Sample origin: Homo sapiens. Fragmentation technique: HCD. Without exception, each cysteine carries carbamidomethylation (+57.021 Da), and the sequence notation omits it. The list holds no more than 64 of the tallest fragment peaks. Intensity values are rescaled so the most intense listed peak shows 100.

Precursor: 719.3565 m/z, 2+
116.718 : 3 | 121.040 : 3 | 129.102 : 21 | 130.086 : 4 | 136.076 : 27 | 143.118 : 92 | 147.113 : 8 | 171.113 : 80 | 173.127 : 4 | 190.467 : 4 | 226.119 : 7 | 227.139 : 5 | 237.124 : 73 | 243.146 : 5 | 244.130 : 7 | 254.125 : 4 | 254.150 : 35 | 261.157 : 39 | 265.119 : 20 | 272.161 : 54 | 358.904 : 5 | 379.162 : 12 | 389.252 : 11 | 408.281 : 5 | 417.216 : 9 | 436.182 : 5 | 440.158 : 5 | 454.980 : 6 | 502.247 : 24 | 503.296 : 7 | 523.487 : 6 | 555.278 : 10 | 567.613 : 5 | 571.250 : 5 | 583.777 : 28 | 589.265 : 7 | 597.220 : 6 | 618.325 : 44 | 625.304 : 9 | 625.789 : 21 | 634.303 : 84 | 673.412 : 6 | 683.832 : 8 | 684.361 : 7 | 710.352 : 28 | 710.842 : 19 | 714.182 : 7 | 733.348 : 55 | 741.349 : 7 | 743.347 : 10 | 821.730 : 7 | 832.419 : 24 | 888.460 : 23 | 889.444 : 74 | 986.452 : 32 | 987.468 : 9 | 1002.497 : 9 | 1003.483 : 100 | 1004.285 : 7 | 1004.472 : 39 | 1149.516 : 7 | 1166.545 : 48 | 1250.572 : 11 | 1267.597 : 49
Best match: AVTYNGVDN[+0.9840]NKNK - very likely; else AVTYNGVDNN[+0.9840]KNK - long shot
The doubt is over which residue is modified.
Modifications: deamidation on N9 | Calculated mass: 1436.6896 Da | Error: +6.2 ppm | Protein match: Septin-7 (SEPTIN7, Q16181) | Protein positions: 316-328 | Organism: Homo sapiens | Stretches of unproven order: none
Ion assignments for the leading candidate: y1-H2O (129.102), y1-NH3 (130.086), Y immonium (136.076), a2 (143.118), y1 (147.113), b2 (171.113), internal TY-CO (237.124), y2-H2O (243.146), y2-NH3 (244.130), b3-H2O (254.150), y2 (261.157), internal TY (265.119), b3 (272.161), internal TYN (379.162), y3 (389.252), b4-H2O (417.216), internal TYNG (436.182), y9^2+ (502.247), y4 (503.296), y10^2+ (583.777), b6-NH3 (589.265), y5 (618.325), y11-NH3^2+ (625.789), y11^2+ (634.303), y12^2+ (683.832), prec-H2O^2+ (710.352), prec-NH3^2+ (710.842), y6 (733.348), y7 (832.419), y8 (889.444), y9-NH3 (986.452), y9 (1003.483), y10-NH3 (1149.516), y10 (1166.545), y11-NH3 (1250.572), y11 (1267.597)